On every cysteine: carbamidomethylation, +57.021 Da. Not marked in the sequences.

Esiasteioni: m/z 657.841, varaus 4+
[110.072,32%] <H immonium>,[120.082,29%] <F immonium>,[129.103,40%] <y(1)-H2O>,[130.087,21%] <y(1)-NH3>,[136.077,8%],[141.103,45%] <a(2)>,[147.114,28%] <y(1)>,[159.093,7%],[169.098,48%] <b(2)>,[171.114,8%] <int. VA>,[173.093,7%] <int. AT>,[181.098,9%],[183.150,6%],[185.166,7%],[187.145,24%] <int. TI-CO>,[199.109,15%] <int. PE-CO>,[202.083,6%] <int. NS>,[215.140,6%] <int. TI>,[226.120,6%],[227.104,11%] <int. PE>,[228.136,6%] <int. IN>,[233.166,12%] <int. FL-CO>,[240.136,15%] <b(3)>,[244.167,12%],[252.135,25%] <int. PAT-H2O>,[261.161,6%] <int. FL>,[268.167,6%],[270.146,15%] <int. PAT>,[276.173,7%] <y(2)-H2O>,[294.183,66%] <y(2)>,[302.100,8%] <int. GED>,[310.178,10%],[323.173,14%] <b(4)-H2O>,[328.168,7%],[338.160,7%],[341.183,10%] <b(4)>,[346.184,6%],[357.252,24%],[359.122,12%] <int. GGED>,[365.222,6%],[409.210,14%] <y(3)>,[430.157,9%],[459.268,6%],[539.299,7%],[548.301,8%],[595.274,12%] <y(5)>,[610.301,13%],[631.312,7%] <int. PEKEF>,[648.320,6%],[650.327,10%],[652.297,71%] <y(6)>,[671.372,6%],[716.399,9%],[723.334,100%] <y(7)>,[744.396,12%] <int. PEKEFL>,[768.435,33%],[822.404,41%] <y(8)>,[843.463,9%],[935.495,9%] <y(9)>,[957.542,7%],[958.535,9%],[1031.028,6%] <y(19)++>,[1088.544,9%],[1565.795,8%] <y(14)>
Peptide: APATINSASLHPEKEFLVAGGEDFK
Conf.: firm, 99%
Calculated mass: 2627.3231 Da
Organism: Homo sapiens
Precursor neutral mass: 2627.335 Da

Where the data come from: The sample was sourced from Homo sapiens. Fragmentation method: HCD.